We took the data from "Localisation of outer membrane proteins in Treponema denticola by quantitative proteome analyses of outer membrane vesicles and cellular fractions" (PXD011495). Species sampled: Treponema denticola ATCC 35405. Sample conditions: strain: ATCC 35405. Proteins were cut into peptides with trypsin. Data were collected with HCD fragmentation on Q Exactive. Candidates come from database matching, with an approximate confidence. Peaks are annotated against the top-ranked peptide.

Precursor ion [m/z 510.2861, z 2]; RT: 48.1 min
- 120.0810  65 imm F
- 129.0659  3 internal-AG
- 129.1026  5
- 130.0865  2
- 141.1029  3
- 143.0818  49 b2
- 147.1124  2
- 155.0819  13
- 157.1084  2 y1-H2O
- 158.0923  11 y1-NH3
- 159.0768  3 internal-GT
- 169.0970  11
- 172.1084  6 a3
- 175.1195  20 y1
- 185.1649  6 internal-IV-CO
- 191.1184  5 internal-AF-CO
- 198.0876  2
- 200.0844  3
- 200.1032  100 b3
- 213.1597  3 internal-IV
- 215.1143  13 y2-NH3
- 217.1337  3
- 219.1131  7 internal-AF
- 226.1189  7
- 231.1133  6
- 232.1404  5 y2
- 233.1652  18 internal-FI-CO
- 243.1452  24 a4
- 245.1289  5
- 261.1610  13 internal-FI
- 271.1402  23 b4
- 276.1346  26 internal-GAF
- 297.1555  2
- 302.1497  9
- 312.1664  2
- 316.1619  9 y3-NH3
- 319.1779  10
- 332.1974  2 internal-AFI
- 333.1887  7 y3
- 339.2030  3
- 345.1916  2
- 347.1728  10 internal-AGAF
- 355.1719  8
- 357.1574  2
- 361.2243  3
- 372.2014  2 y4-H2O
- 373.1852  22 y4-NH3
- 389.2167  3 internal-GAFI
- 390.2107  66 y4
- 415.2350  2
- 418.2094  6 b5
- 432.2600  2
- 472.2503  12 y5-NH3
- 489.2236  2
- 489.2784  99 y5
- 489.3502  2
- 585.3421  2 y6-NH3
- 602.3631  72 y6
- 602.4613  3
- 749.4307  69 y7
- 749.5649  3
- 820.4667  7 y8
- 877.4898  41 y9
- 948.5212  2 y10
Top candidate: AAGAFIVGTGR
Reliability: confident
Modified residues: none
Molecular formula: C45H74N14O13
Calculated mass: 1018.5560 Da
Precursor mass error: +1.6 ppm
Share of listed intensity explained: 88%
Backbone bonds with an ion: 10 of 10
Source protein: Malate dehydrogenase (TDE_2446, Q73JN6)
Residues: 343-353
Precursor neutral mass: 1018.558 Da
Residues the ladder does not order: none